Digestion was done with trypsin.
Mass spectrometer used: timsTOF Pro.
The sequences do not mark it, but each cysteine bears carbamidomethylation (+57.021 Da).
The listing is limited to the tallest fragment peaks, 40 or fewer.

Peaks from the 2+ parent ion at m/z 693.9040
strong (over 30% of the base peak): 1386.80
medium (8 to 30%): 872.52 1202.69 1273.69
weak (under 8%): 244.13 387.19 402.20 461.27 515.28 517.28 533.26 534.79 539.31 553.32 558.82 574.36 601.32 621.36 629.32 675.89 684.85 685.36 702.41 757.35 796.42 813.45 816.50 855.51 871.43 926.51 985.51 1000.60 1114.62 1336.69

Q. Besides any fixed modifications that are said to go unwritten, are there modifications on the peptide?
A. No, nothing to report.

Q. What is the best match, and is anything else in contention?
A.
  IASDKGIQLSQVK - firm

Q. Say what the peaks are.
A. 461.27 y4; 574.36 y5; 702.41 y6; 872.52 y8; 1000.60 y9; 1202.69 y11; 1273.69 y12; 387.19 b4; 515.28 b5; 813.45 b8; 926.51 b9; 855.51 y8-NH3; 796.42 b8-NH3; 1386.80 precursor

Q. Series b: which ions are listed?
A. b4, b5, b8 and b9.